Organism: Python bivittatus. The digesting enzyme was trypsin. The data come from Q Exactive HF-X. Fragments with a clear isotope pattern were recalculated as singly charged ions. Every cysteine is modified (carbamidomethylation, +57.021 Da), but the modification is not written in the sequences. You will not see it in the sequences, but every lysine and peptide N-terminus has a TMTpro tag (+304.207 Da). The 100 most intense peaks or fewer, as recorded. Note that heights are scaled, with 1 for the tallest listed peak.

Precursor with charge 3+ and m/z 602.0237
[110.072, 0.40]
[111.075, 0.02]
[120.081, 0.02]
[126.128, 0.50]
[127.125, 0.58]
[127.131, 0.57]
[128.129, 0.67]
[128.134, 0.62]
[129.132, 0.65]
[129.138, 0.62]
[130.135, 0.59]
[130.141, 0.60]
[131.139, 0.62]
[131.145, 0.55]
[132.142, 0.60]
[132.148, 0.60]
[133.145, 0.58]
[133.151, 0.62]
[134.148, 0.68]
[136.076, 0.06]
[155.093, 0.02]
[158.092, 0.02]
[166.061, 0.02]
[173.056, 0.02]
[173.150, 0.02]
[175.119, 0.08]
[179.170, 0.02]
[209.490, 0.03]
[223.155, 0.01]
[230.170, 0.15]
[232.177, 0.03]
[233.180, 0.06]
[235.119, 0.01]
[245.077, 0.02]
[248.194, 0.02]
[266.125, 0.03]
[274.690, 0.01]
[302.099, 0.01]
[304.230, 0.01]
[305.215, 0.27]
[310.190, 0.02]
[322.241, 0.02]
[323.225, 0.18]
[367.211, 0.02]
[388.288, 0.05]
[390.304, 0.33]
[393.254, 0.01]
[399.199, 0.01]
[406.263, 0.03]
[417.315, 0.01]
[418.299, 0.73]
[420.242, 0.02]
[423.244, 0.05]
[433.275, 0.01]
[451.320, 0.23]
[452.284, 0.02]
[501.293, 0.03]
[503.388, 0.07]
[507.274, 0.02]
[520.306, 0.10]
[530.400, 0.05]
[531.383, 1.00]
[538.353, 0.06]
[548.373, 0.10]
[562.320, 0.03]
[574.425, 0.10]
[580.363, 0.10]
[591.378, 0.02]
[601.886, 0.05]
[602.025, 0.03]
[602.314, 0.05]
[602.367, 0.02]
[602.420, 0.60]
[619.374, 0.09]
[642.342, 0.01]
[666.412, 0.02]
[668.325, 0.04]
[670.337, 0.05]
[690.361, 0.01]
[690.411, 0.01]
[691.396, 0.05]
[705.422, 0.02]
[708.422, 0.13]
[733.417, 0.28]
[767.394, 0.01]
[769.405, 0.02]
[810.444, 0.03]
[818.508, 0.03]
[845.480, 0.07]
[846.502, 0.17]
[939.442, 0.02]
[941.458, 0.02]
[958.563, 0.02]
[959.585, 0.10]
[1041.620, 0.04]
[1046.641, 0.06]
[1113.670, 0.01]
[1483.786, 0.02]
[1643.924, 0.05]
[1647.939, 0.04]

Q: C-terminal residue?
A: It is lysine (K).

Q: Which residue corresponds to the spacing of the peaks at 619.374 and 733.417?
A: The spacing of 114.043 matches asparagine (N), whose residue mass is 114.043.

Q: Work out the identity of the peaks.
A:
y1+ 451.32
y2+ 580.36
y3+ 708.42
y4+ 845.48
y4++ 423.24
y5+ 958.56
b1+ 406.26
b2+ 520.31
b3+ 619.37
b4+ 733.42
b5+ 846.50
b6+ 959.59
y3-H2O+ 690.41
y3-NH3+ 691.40
a3+ 591.38
a4+ 705.42
a5+ 818.51
prec+++ 602.03
imm H 110.07
intact tag 305.22
reporter 126.13
reporter 127.13
reporter 127.13
reporter 128.13
reporter 128.13
reporter 129.13
reporter 129.14
reporter 130.14
reporter 130.14
reporter 131.14
reporter 131.15
reporter 132.14
reporter 132.15
reporter 133.15
reporter 133.15
reporter 134.15
imm H isotope 111.08

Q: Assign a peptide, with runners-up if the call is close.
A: TNVNILHQEK
P(correct): 99%

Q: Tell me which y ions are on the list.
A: y1, y2, y3, y4 and y5.

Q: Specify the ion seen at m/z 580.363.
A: The ion y2+ gives the peak at m/z 580.363; it corresponds to the last 2 residues (EK), charge 1+.

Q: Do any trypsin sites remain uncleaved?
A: No missed cleavages.

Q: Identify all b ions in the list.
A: b1, b2, b3, b4, b5 and b6.